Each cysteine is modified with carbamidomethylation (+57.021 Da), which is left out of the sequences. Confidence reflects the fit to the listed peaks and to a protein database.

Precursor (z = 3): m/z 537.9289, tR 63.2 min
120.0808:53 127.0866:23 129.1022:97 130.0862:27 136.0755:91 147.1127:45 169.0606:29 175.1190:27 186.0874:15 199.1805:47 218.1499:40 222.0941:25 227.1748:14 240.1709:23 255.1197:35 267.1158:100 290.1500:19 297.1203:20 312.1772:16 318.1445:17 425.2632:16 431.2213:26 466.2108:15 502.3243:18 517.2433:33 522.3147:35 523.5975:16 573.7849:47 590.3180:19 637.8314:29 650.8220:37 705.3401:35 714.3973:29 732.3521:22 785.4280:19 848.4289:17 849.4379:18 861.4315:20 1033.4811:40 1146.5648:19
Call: (+43.01)-MYKLGDGVDKDEAK - firm
Modifications: carbamylation on the N-terminus; Molecular formula: C68H110N18O25S; Theoretical neutral mass: 1610.7610 Da; Precursor mass error: +2.4 ppm; Matched intensity: 47%; Cleavages seen: 8 of 13; From protein: Cytochrome c oxidase assembly factor 7 (COA7, Q96BR5); Measured neutral mass: 1610.765 Da
Peak assignments:
120.0808 53 unknown
127.0866 23 unknown
129.1022 97 y1-H2O
130.0862 27 y1-NH3
136.0755 91 imm. Y
147.1127 45 y1
169.0606 29 unknown
175.1190 27 unknown
186.0874 15 unknown
199.1805 47 unknown
218.1499 40 y2
222.0941 25 unknown
227.1748 14 unknown
240.1709 23 unknown
255.1197 35 unknown
267.1158 100 unknown
290.1500 19 b4++
297.1203 20 unknown
312.1772 16 unknown
318.1445 17 unknown
425.2632 16 unknown
431.2213 26 y8++
466.2108 15 b3
502.3243 18 unknown
517.2433 33 y10++
522.3147 35 unknown
523.5975 16 unknown
573.7849 47 y11++
590.3180 19 y5
637.8314 29 y12++
650.8220 37 unknown
705.3401 35 y6
714.3973 29 unknown
732.3521 22 unknown
785.4280 19 unknown
848.4289 17 unknown
849.4379 18 unknown
861.4315 20 y8
1033.4811 40 y10
1146.5648 19 y11

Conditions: The sample was taken from Homo sapiens. The sample: strain: LoVo. The digest was prepared with trypsin. The technique used to fragment the peptides was HCD.